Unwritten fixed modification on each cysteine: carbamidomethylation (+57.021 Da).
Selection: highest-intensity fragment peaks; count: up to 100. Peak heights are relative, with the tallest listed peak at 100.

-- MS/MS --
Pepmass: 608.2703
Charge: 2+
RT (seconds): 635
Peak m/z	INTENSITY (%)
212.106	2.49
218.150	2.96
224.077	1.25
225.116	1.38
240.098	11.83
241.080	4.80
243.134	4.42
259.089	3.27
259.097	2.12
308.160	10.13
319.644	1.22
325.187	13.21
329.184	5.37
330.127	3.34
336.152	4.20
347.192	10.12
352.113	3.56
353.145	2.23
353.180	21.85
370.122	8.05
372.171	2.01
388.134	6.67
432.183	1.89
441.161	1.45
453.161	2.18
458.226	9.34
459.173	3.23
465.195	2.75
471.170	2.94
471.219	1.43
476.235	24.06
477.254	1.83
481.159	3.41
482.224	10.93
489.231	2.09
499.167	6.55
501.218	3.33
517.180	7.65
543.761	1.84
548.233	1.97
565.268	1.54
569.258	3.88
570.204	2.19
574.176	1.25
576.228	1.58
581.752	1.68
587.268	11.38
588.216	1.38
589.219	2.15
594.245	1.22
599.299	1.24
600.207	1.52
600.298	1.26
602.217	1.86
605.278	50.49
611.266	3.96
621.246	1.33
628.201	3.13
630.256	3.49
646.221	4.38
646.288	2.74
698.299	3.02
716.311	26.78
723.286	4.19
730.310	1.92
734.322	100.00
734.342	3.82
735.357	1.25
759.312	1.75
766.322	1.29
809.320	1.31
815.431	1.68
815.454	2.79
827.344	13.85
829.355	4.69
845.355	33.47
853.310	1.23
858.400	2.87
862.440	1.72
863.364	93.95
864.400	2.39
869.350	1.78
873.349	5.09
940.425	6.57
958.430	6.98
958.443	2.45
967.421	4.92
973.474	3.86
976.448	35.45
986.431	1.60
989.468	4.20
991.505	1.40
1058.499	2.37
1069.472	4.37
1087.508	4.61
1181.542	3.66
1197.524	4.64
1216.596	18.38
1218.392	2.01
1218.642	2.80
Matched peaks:
- 218.150: y(2)
- 240.098: b(2)
- 243.134: int. LE
- 325.187: a(3)
- 329.184: y(3)-H2O
- 330.127: int. EEA
- 336.152: b(3)-NH3
- 347.192: y(3)
- 353.180: b(3)
- 370.122: int. EEE-H2O
- 388.134: int. EEE
- 432.183: y(7) 2+
- 458.226: y(4)-H2O
- 459.173: int. EEEA
- 465.195: b(4)-NH3
- 476.235: y(4)
- 482.224: b(4)
- 501.218: int. LEEE
- 517.180: int. EEEE
- 587.268: y(5)-H2O
- 594.245: b(5)-NH3
- 605.278: y(5)
- 611.266: b(5)
- 716.311: y(6)-H2O
- 723.286: b(6)-NH3
- 734.322: y(6)
- 845.355: y(7)-H2O
- 863.364: y(7)
- 869.350: b(7)
- 958.430: y(8)-H2O
- 976.448: y(8)
Putative peptide: [Glu->pyro-Glu]-EQLEEEEEAK (70%)
Observed mass: 1214.526 Da

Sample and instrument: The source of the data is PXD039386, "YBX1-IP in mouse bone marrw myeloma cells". The sample under study is from Mus musculus. Sample conditions: material: bone marrow myeloma cells; treatment: immunoprecipitation with anti-YBX1 antibody; extract: YBX1 immunoprecipitate, in-gel trypsin digest. The peptides come from proteins digested with trypsin. Mass spectrometer: Q Exactive HF. Fragmentation method: CID.